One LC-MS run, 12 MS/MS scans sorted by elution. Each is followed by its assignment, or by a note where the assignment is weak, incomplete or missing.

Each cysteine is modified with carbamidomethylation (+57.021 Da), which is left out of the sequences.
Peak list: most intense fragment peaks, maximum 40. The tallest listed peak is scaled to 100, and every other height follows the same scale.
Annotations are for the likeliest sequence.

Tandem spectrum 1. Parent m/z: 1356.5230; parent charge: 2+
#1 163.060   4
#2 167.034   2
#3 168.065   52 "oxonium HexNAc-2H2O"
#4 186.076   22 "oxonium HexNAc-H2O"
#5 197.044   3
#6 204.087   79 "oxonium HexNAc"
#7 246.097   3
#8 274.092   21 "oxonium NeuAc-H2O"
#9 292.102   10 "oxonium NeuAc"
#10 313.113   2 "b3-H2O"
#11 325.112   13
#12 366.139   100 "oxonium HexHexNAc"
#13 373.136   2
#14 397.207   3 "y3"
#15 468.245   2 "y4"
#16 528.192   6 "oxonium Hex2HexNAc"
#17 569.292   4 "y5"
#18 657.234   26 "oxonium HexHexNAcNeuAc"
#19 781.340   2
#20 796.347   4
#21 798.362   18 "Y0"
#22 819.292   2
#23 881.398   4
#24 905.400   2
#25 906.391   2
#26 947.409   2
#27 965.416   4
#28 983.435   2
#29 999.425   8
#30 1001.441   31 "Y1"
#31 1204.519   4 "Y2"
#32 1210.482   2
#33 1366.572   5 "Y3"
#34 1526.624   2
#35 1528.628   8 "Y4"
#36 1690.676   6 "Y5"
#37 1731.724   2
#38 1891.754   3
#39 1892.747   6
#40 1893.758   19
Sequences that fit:
  N[Glycan:HexNAc4Hex5NeuAc1]DTASYK, high, 90%
Molecular formula: C106H170N14O67

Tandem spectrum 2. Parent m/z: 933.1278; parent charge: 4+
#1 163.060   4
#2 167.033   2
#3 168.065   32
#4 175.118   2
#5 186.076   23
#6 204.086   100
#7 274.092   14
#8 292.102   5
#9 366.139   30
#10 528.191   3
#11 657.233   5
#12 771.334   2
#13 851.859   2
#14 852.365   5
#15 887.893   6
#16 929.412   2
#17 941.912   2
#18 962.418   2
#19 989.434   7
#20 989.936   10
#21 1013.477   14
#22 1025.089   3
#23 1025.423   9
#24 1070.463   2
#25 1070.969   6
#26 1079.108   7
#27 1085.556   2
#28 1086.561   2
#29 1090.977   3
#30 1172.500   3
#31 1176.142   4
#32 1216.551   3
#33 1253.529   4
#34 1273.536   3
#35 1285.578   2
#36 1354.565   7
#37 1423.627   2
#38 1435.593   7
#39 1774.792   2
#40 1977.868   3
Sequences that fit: unassigned

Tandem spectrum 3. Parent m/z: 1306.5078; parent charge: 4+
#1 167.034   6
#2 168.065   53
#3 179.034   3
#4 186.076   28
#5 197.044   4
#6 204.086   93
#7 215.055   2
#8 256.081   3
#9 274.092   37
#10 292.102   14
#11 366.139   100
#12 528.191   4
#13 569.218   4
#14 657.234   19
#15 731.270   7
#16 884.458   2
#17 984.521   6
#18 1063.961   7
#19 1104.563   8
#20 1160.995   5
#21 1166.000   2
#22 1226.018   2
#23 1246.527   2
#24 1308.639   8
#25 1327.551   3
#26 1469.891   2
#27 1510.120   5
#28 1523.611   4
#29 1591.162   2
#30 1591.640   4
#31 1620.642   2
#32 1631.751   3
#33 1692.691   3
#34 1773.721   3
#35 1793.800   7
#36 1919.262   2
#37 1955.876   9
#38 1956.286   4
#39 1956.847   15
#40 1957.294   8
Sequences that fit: unassigned

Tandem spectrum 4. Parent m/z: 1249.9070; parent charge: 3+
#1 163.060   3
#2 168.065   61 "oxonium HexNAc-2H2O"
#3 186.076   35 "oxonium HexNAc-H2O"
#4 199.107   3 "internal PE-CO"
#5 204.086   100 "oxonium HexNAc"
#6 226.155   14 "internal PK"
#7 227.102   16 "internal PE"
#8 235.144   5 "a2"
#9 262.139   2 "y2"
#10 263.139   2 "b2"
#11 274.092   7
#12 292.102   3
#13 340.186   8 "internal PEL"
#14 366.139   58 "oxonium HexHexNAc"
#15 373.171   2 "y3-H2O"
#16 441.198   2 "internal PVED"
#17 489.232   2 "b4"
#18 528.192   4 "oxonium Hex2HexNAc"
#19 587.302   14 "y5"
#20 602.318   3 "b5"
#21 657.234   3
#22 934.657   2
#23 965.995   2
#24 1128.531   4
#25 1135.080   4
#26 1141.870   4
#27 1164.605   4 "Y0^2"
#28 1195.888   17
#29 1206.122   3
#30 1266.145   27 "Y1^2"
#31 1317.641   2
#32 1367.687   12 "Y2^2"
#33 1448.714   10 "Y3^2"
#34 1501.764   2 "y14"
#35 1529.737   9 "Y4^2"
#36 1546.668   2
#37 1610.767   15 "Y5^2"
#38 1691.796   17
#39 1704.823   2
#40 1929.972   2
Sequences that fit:
  VYPELPKPSISSNNSKPVEDK carrying about 1419 Da of N-glycan of unsettled composition, high, 90%

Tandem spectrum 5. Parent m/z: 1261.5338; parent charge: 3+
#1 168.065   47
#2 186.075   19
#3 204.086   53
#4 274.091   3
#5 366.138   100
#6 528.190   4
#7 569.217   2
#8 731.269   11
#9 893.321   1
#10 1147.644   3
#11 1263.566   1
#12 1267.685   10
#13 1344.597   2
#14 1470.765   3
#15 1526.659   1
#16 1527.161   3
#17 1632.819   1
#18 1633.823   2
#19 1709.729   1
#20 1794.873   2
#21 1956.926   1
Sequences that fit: unidentified

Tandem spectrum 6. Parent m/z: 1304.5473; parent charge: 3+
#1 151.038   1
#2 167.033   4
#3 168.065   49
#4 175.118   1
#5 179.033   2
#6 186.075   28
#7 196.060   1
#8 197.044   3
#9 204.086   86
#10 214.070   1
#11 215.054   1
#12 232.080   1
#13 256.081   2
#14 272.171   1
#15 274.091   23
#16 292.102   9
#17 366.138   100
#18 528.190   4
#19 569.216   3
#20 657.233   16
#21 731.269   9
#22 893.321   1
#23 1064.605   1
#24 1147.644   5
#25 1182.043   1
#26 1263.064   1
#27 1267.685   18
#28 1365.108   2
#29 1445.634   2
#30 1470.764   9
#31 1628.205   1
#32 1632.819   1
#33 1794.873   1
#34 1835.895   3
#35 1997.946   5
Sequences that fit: none found

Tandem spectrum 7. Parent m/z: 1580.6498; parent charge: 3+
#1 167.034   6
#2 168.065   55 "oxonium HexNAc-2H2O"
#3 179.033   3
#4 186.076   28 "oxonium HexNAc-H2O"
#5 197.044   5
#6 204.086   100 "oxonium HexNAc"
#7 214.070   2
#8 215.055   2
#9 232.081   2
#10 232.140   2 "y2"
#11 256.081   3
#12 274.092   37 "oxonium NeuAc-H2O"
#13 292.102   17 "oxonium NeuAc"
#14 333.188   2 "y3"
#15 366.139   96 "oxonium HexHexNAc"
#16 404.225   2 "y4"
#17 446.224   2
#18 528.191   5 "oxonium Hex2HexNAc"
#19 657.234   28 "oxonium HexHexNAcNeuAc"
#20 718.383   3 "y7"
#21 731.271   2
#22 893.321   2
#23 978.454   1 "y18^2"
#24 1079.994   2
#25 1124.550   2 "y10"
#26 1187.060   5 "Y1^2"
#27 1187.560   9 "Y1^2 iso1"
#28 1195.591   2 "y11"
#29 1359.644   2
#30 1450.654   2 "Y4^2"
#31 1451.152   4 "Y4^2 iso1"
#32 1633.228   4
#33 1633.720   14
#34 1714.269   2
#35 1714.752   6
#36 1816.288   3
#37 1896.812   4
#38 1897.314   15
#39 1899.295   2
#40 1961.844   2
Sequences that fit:
  ITPNNN[Glycan:HexNAc5Hex6NeuAc2]GTYACFVSNLATGR, high, 90%
Molecular formula: C190H303N35O102S

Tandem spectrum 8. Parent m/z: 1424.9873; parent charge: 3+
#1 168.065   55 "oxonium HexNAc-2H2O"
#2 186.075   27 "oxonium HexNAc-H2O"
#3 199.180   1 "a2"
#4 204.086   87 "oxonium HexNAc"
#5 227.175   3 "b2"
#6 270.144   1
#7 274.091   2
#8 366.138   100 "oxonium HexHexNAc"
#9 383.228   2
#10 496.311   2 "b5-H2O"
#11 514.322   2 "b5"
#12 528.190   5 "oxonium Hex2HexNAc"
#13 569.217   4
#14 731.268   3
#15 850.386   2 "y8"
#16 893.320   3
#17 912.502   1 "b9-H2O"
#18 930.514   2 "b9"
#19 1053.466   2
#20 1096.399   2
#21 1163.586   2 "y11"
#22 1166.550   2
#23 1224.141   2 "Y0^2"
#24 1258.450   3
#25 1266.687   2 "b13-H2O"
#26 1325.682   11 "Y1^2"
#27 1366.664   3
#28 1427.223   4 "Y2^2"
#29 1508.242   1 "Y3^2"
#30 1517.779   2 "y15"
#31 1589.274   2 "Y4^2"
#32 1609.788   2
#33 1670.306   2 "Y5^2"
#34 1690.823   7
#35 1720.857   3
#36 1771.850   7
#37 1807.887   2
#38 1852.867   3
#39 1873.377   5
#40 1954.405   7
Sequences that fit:
  LLISSLSESPASVSILSQADN[Glycan:HexNAc5Hex5]TSK, high, 90%
Molecular formula: C174H294N32O90

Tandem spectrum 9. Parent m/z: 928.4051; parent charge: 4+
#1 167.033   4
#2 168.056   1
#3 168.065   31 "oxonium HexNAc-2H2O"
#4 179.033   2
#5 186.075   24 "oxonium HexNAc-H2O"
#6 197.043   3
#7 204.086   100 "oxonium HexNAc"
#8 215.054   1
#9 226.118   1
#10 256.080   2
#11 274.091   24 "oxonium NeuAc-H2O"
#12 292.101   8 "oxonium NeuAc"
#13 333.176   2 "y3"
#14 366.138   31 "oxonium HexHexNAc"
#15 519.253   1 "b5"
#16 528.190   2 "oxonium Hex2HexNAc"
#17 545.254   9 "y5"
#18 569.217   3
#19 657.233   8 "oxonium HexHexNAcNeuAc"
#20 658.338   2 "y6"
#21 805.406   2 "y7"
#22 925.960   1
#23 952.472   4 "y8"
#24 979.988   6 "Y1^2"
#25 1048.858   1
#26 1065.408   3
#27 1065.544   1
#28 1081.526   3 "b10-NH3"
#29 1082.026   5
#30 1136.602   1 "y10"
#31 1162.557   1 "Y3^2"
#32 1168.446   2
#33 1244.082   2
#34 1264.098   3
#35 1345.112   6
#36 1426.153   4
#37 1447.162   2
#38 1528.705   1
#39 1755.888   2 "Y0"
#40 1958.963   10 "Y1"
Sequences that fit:
  YLGN[Glycan:HexNAc5Hex4NeuAc1]ATAIFFLPDEGK, high, 90%
Molecular formula: C158H244N24O77

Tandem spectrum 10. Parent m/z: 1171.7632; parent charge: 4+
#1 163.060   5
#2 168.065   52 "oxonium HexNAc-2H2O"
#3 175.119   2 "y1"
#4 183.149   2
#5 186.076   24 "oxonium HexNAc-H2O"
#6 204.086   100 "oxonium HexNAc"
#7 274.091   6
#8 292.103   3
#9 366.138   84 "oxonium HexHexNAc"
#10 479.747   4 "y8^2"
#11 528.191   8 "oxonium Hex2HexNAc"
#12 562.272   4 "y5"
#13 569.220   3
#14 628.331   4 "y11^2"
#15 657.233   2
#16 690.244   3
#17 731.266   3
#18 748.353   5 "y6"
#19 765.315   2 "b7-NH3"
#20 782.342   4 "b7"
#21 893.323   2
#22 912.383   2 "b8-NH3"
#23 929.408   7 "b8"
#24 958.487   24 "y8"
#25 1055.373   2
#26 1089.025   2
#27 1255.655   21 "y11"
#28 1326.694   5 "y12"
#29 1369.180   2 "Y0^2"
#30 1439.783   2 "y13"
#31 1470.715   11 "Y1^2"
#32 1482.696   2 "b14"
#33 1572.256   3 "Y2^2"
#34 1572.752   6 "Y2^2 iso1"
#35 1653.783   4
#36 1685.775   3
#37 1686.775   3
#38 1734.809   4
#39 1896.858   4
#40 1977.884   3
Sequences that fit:
  NPNNDQVFPNGTLAPSIPIWGGSWR with an N-glycan of about 1947 Da, composition not settled, high, 90%

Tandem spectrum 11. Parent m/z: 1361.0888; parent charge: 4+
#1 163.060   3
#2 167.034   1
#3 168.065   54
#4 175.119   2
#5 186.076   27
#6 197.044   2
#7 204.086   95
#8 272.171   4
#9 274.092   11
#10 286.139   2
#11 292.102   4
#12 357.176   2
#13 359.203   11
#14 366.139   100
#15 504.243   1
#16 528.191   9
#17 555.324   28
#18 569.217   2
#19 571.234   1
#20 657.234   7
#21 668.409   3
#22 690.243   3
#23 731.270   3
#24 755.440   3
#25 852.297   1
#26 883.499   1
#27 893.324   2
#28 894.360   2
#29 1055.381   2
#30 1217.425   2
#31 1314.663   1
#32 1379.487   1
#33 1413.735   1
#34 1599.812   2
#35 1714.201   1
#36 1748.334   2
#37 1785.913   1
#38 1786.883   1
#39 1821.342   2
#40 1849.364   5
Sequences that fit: no reliable match

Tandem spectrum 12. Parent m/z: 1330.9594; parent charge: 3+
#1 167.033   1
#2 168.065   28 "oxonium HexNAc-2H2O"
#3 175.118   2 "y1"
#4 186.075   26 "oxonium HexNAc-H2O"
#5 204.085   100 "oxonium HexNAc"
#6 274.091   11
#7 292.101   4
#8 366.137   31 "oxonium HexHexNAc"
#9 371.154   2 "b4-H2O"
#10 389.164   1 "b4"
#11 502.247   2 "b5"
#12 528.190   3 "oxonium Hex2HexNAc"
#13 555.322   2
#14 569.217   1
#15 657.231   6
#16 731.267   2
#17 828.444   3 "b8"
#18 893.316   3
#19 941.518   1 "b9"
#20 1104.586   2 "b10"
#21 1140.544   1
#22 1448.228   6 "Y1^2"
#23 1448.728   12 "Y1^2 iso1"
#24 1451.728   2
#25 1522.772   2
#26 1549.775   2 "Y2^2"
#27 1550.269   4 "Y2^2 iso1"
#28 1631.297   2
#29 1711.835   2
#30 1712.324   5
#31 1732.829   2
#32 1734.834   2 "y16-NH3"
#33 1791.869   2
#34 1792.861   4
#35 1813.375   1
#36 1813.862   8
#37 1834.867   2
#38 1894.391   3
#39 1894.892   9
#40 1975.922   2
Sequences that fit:
  SDSVILNVLYGPDAPTISPLNTSYR carrying about 1298 Da of N-glycan of unsettled composition, high, 90%

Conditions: Digested with trypsin. Fragmentation mode: HCD.